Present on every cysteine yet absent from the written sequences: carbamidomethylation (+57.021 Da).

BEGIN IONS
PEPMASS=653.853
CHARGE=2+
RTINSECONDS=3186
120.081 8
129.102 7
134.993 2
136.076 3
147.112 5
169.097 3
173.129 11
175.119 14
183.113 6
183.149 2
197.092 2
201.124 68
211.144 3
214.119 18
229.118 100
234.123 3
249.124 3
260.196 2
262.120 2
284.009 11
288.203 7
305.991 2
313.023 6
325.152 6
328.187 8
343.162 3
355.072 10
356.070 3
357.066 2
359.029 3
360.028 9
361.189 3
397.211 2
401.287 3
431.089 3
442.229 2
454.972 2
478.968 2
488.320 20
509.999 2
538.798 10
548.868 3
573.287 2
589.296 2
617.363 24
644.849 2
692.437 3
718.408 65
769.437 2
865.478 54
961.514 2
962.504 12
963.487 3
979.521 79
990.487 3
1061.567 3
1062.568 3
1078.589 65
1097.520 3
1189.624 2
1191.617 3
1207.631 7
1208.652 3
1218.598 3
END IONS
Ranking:
1. VEVNFTESLLR - almost certain
Modified residues: none | Chemical formula: C58H95N15O19 | Matched intensity: 79% | Organism: Homo sapiens | Neutral mass: 1305.691 Da | Order not shown by the fragments: none
Marked peaks: 175.119 y1 | 288.203 y2 | 401.287 y3 | 488.320 y4 | 617.363 y5 | 718.408 y6 | 865.478 y7 | 979.521 y8 | 1078.589 y9 | 1207.631 y10 | 229.118 b2 | 328.187 b3 | 442.229 b4 | 589.296 b5 | 961.514 y8-18 | 1061.567 y9-17 | 1189.624 y10-18 | 201.124 a2 | 644.849 parent-18(2+) | 214.119 internal VN | 234.123 internal NF-28 | 249.124 internal FT | 262.120 internal NF | 325.152 internal EVN-18 | 343.162 internal EVN | 361.189 internal VNF | 120.081 imm. F | 1062.568 y9-17 13C

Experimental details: The sample is from Homo sapiens. Ion dissociation was performed by HCD.